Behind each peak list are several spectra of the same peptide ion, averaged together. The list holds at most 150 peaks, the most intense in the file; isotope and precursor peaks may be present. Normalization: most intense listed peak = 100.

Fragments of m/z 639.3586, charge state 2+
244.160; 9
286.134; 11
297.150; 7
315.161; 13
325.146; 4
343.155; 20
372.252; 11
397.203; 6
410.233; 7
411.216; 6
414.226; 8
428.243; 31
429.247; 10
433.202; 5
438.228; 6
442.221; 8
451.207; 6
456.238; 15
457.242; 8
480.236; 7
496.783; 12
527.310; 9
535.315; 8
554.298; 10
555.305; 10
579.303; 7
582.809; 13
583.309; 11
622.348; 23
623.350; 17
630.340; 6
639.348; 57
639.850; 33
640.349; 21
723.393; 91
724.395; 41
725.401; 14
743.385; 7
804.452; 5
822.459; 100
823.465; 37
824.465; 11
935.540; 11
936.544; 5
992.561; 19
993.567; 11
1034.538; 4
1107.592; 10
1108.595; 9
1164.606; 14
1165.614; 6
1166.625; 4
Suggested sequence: LGDGLVTSYKPK [0.99]
Formula: C58H96N14O18 | Theoretical neutral mass: 1276.7027 Da | Explained intensity: 91% | Residues whose order the peaks leave open: P11-K12
What each peak is: 244.160 is y(2); 372.252 is y(3); 535.315 is y(4); 622.348 is y(5); 723.393 is y(6); 822.459 is y(7); 935.540 is y(8); 992.561 is y(9); 496.783 is y(9)(2+); 1107.592 is y(10); 554.298 is y(10)(2+); 1164.606 is y(11); 582.809 is y(11)(2+); 286.134 is b(3); 343.155 is b(4); 456.238 is b(5); 743.385 is b(8); 1034.538 is b(10); 804.452 is y(7)-18; 325.146 is b(4)-18; 438.228 is b(5)-18; 315.161 is a(4); 428.243 is a(5); 630.340 is precursor-18(2+); 639.348 is precursor(2+); 451.207 is internal-VTSY; 480.236 is internal-TSYK; 429.247 is a(5) 13C; 457.242 is b(5) 13C; 583.309 is y(11)(2+) 13C; 623.350 is y(5) 13C; 639.850 is precursor(2+) 13C; 640.349 is precursor(2+) 13C2; 724.395 is y(6) 13C; 725.401 is y(6) 13C2; 823.465 is y(7) 13C; 824.465 is y(7) 13C2; 936.544 is y(8) 13C; 993.567 is y(9) 13C; 1108.595 is y(10) 13C; 1165.614 is y(11) 13C; 1166.625 is y(11) 13C2

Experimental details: The sample derives from Zea mays. MS/MS fragmentation: CID.